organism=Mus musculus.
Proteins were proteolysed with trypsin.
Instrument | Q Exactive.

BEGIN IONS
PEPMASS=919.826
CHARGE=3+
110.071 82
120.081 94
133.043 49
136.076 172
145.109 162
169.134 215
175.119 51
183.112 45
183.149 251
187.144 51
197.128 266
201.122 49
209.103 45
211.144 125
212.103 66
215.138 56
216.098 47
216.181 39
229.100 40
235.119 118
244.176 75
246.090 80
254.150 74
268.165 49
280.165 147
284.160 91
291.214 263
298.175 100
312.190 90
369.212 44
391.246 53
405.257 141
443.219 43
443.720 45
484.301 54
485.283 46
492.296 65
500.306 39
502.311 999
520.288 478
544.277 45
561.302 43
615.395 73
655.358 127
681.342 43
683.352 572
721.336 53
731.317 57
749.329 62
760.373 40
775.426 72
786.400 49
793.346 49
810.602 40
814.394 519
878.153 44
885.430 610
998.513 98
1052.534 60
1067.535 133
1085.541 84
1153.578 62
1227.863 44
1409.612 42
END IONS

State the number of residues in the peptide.
Residue count: 22.

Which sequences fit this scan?
(+144.10)-VFEYMALSPVIPLTGGYC(+57.02)IPNK(+144.10), 0.99

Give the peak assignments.
imm F	120.081
imm C(cam)	133.043
imm Y	136.076
tag ion	145.109
PV-CO internal	169.134
LS-H2O internal	183.112
IP-CO internal	183.149
LT-CO internal	187.144
PV internal	197.128
LS internal	201.122
IP internal	211.144
PN internal	212.103
LT internal	215.138
TGG internal	216.098
a1	216.181
b1	244.176
LSP-H2O internal	280.165
SPV internal	284.160
y1	291.214
LSP internal	298.175
PLT internal	312.190
ALSP internal	369.212
b2	391.246
y2	405.257
y3-H2O	484.301
y3-NH3	485.283
a3	492.296
y3	502.311
b3	520.288
y4	615.395
a4	655.358
b4	683.352
y5	775.426
a5	786.400
b5	814.394
b6	885.430
b7	998.513
y8	1052.534
b8-H2O	1067.535
b8	1085.541
y9	1153.578

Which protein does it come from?
Mitochondrial potassium channel ATP-binding subunit (Abcb8, Q9CXJ4), residues 427 to 448.

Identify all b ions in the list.
b1, b2, b3, b4, b5, b6, b7 and b8.

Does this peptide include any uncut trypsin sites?
Count: 0.

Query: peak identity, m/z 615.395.
The peak at m/z 615.395 belongs to y4, i.e. the last 4 residues (IPNK), charge 1+.